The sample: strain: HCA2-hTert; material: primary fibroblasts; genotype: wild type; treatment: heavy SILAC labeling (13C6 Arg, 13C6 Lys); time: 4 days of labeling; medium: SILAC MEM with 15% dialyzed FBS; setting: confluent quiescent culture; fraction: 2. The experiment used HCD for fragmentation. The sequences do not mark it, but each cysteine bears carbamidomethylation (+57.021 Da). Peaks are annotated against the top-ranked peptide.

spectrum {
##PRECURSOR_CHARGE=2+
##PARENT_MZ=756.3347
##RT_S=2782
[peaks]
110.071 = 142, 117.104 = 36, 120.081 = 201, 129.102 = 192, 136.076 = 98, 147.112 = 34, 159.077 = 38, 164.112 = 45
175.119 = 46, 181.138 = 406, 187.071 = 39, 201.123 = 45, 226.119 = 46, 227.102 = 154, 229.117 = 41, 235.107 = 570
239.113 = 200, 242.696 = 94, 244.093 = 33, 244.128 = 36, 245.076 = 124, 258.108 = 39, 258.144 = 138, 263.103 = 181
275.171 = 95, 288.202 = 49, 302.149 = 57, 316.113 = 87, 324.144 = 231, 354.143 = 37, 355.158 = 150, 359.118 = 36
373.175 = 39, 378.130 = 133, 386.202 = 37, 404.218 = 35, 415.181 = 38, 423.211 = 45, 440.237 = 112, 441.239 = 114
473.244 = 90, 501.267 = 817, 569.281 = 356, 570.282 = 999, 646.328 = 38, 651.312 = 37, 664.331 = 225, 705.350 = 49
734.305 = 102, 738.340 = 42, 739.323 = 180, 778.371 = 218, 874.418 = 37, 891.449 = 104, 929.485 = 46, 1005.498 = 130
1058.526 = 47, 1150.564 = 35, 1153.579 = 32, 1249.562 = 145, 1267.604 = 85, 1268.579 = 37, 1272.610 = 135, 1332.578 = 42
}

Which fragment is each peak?
- 120.081: F immonium
- 129.102: y1-H2O
- 136.076: Y immonium
- 147.112: y1
- 227.102: internal-PE
- 235.107: a2
- 244.093: internal-EN
- 245.076: internal-DE
- 258.108: internal-EQ
- 258.144: y2-NH3
- 263.103: b2
- 275.171: y2
- 355.158: internal-PEQ
- 359.118: internal-DEN
- 378.130: b3
- 386.202: y3-H2O
- 404.218: y3
- 501.267: y4
- 646.328: y5-H2O
- 664.331: y5
- 734.305: b6
- 778.371: y6
- 874.418: y7-NH3
- 891.449: y7
- 1005.498: y8
- 1249.562: y10

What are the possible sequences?
DFDENLNYPEQK
Conf.: almost certain

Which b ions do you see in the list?
b2, b3 and b6.